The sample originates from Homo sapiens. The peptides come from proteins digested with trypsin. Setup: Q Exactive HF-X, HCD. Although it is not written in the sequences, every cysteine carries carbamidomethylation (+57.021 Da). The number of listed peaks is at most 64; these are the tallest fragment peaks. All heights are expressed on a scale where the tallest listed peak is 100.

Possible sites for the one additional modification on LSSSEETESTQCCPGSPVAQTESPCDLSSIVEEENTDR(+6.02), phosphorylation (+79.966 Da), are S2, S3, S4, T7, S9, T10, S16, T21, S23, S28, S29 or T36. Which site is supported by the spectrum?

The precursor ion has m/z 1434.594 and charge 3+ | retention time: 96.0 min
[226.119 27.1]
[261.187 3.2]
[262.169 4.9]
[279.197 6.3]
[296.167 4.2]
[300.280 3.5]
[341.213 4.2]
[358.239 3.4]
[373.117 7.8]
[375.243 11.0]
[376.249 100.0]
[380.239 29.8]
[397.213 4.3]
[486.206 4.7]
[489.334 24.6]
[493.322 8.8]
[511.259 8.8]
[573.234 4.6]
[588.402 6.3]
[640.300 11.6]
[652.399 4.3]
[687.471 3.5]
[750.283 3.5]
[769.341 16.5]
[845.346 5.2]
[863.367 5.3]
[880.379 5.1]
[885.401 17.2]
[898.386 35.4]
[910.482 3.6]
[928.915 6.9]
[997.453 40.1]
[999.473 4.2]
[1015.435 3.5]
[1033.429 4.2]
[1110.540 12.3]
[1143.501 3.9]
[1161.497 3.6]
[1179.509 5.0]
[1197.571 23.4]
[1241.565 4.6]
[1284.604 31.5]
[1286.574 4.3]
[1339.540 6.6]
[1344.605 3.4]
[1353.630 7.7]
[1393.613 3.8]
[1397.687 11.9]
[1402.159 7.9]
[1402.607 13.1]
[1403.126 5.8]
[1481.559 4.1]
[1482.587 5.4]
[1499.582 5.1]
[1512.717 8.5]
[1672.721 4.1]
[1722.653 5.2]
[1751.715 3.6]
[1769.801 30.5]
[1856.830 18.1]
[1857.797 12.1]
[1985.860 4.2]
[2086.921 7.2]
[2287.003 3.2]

LSSSEETESTQCCPGS(+79.97)PVAQTESPCDLSSIVEEENTDR(+6.02), with S16 as the site. Agreement with y20^2 at 1143.501, y22^2 at 1241.565 and y18 at 2086.921 is found for S16 but not for T21. Looking at b11 at 1179.509, b12 at 1339.540 and b13 at 1499.582, the match is with S16, not with T10. For b11 at 1179.509, b12 at 1339.540 and b13 at 1499.582, S16 gives a match and placement on S9 gives none.

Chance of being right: 0.99
Fragment ions: 296.17: y2; 397.21: y3; 511.26: y4; 640.30: y5; 769.34: y6; 898.39: y7; 997.45: y8; 1110.54: y9; 1197.57: y10; 1284.60: y11; 1397.69: y12; 1512.72: y13; 1769.80: y15; 885.40: y15^2; 1856.83: y16; 928.92: y16^2; 1985.86: y17; 2086.92: y18; 1143.50: y20^2; 1241.57: y22^2; 863.37: b8; 1179.51: b11; 1339.54: b12; 1499.58: b13; 880.38: y7-18; 1393.61: y25-17^2; 845.35: b8-18; 1033.43: b10-18; 1161.50: b11-18; 1481.56: b13-18; 1722.65: b16-98; 373.12: PCD internal; 486.21: PCDL internal; 573.23: PCDLS internal